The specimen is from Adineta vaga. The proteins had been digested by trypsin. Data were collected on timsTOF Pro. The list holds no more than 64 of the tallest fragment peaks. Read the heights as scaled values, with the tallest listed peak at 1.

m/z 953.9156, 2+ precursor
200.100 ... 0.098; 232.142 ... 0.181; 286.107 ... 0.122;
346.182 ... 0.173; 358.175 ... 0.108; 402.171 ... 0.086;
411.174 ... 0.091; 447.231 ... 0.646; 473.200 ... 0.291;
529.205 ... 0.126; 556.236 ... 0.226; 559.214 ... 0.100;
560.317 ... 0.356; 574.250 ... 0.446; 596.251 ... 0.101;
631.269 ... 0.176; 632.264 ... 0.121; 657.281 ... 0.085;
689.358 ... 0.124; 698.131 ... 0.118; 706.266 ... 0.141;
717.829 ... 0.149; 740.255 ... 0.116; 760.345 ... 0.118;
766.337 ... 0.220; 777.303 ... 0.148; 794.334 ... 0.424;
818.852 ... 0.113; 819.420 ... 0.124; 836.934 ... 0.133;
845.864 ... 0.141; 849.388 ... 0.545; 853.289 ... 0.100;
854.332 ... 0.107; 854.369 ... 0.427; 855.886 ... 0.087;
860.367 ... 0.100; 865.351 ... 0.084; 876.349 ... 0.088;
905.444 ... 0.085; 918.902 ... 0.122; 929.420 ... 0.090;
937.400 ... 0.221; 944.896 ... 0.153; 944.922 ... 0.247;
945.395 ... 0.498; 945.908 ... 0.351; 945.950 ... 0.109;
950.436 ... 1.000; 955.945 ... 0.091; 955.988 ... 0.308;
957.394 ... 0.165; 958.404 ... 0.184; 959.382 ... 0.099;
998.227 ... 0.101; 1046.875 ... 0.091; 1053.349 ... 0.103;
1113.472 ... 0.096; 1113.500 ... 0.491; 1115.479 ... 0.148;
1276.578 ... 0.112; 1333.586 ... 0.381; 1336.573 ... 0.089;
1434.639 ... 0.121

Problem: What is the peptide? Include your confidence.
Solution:
1. AQASDTGYYTC(cam)ELTNGR (prob. 99%)

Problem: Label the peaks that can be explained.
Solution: b2 (200.100) | y2 (232.142) | y3 (346.182) | b4 (358.175) | y4 (447.231) | b5 (473.200) | b6-H2O (556.236) | y5 (560.317) | b6 (574.250) | b7 (631.269) | y6 (689.358) | y12^2 (717.829) | y13-H2O^2 (766.337) | b8-NH3 (777.303) | b8 (794.334) | y14^2 (818.852) | y15-NH3^2 (845.864) | y7 (849.388) | y15^2 (854.369) | prec-H2O^2 (944.922) | prec-NH3^2 (945.395) | y8 (950.436) | b9 (957.394) | b9 isotope (958.404) | y9 (1113.500) | y10 (1276.578) | y11 (1333.586) | y12 (1434.639)